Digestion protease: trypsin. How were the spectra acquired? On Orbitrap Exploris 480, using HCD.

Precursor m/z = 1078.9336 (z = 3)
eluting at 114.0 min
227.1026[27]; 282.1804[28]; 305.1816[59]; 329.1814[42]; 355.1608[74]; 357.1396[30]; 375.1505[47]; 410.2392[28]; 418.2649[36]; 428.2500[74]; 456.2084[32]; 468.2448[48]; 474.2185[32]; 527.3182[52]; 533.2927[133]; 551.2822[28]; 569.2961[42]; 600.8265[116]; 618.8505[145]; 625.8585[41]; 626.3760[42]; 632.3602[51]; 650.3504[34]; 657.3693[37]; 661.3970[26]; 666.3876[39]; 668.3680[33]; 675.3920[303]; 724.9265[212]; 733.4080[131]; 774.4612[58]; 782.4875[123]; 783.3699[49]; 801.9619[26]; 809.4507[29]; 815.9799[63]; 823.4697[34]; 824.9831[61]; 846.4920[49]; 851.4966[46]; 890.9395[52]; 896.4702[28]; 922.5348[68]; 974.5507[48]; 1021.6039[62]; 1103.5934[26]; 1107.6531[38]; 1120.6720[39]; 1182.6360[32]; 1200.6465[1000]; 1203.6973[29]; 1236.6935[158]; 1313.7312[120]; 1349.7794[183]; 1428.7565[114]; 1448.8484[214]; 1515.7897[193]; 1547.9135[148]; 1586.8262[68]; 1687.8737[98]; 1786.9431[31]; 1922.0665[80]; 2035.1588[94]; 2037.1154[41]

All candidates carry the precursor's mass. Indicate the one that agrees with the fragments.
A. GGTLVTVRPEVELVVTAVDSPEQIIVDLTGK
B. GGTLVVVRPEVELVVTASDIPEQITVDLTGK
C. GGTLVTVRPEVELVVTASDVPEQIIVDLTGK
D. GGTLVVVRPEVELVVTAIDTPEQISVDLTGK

Candidate B: GGTLVVVRPEVELVVTASDIPEQITVDLTGK. Number of matched b and y ions: 7 for A, 33 for B, 6 for C and 24 for D.

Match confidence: 99%
Fragment assignments: [(227.1026, "internal PE"), (305.1816, "y3"), (329.1814, "b4"), (355.1608, "internal PEQ"), (375.1505, "internal TASD"), (410.2392, "b5-18"), (418.2649, "y4"), (428.2500, "b5"), (468.2448, "internal IPEQ"), (527.3182, "b6"), (533.2927, "y5"), (569.2961, "internal PEQIT"), (600.8265, "y11^2"), (618.8505, "b12^2"), (632.3602, "y6"), (657.3693, "y12^2"), (666.3876, "b13-18^2"), (675.3920, "b13^2"), (724.9265, "b14^2"), (733.4080, "y7"), (774.4612, "b15^2"), (782.4875, "b8"), (815.9799, "b16-18^2"), (824.9831, "b16^2"), (846.4920, "y8"), (851.4966, "b17-18^2"), (974.5507, "y9"), (1103.5934, "y10"), (1107.6531, "b11"), (1182.6360, "y11-18"), (1200.6465, "y11"), (1236.6935, "b12"), (1313.7312, "y12"), (1349.7794, "b13"), (1428.7565, "y13"), (1448.8484, "b14"), (1515.7897, "y14"), (1547.9135, "b15"), (1586.8262, "y15"), (1687.8737, "y16"), (1786.9431, "y17"), (1922.0665, "b19"), (2035.1588, "b20")]